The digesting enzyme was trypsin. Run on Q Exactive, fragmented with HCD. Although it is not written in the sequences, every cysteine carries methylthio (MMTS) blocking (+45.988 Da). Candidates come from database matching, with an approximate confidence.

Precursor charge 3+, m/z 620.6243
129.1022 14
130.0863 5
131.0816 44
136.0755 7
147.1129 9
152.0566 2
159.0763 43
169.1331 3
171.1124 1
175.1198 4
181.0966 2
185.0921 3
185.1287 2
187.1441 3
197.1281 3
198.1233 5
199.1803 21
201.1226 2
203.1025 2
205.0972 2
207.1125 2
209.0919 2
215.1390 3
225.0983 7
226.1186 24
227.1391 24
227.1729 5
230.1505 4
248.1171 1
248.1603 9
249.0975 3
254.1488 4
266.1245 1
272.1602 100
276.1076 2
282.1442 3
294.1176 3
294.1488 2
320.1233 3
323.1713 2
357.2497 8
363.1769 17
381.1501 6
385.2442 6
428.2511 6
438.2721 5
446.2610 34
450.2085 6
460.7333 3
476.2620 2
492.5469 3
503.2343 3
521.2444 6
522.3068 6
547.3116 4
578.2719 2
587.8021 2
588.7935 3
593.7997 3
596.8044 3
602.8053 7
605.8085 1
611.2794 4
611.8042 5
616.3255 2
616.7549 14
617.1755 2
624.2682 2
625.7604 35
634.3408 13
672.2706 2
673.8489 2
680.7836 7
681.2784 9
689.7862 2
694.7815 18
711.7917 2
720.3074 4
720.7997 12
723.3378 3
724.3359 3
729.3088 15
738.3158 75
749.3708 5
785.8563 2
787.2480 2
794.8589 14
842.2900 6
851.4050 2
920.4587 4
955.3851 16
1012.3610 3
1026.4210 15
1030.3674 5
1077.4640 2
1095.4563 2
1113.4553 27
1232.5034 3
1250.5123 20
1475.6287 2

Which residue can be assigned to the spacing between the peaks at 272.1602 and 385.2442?
The gap comes to 113.0840. The residue that fits is leucine or isoleucine (L/I), residue mass 113.0841.

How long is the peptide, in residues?
18 residues in total.

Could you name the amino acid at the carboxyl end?
It is lysine (K).

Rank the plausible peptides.
1) SALIPQHSAGCDSTPTTK: 99%

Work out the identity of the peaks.
129.1022 (y1-H2O) | 130.0863 (y1-NH3) | 131.0816 (a2) | 147.1129 (y1) | 159.0763 (b2) | 185.0921 (internal TT-H2O) | 185.1287 (internal AL) | 198.1233 (internal PQ-CO) | 203.1025 (internal TT) | 225.0983 (internal HS) | 226.1186 (internal PQ) | 230.1505 (y2-H2O) | 248.1603 (y2) | 254.1488 (b3-H2O) | 266.1245 (internal QH) | 272.1602 (b3) | 357.2497 (a4) | 363.1769 (internal PQH) | 385.2442 (b4) | 428.2511 (y4-H2O) | 446.2610 (y4) | 450.2085 (internal PQHS) | 476.2620 (internal IPQH) | 521.2444 (internal PQHSA) | 547.3116 (y5) | 578.2719 (internal PQHSAG) | 616.3255 (y6-H2O) | 616.7549 (y12-H2O++) | 625.7604 (y12++) | 634.3408 (y6) | 680.7836 (y13-H2O++) | 681.2784 (y13-NH3++) | 689.7862 (y13++) | 729.3088 (y14-H2O++) | 738.3158 (y14++) | 749.3708 (y7) | 785.8563 (y15-H2O++) | 794.8589 (y15++) | 851.4050 (y16++) | 955.3851 (y9) | 1026.4210 (y10) | 1113.4553 (y11) | 1232.5034 (y12-H2O) | 1250.5123 (y12) | 1475.6287 (y14)

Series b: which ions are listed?
b2, b3 and b4.